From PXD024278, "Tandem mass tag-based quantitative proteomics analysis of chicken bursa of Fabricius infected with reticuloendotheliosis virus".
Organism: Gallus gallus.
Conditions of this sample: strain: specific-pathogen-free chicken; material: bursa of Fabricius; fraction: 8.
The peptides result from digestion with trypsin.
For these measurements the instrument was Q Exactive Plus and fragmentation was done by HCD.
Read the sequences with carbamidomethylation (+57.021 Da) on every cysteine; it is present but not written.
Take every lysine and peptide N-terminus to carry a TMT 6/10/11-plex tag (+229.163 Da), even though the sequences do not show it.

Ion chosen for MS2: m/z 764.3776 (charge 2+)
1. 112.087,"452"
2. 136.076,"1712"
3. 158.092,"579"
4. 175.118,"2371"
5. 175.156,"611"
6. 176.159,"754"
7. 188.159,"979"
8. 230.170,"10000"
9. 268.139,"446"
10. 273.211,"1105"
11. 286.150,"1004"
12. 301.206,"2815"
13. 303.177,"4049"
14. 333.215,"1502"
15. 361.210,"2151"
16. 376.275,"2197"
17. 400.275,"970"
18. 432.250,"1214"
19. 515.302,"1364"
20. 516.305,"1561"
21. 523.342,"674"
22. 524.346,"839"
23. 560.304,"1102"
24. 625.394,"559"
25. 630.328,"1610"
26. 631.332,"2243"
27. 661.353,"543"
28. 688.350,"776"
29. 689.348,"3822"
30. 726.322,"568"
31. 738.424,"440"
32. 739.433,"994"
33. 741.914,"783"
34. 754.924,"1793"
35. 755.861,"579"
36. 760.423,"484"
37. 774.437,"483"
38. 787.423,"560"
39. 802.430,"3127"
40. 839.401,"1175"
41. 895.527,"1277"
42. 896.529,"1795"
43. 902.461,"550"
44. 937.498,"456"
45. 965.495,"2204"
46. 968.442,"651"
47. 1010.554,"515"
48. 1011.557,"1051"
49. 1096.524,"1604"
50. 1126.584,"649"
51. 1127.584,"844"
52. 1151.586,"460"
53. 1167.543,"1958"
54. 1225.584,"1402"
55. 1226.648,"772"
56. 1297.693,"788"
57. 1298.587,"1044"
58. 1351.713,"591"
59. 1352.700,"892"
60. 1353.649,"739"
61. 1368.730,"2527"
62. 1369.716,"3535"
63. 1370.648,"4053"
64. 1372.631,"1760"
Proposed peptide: MAQELYMEQR (confident, 99%)
Theoretical neutral mass: 1526.7424 Da; Error: -1.2 ppm; Intensity explained: 48%; Bonds covered: 9 of 9; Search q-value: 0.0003; Species: Gallus gallus; Observed mass: 1526.741 Da
Identified fragments: 112.087 [immonium R-NH3], 136.076 [immonium Y], 158.092 [y1-NH3], 175.118 [y1], 230.170 [cleaved tag], 286.150 [y2-NH3], 303.177 [y2], 333.215 [a1], 361.210 [b1], 432.250 [b2], 560.304 [b3], 661.353 [a4], 689.348 [b4], 726.322 [y5], 755.861 [precursor-NH3^2+], 774.437 [a5], 802.430 [b5], 839.401 [y6], 937.498 [a6], 965.495 [b6], 968.442 [y7], 1096.524 [b7], 1167.543 [y9], 1225.584 [b8]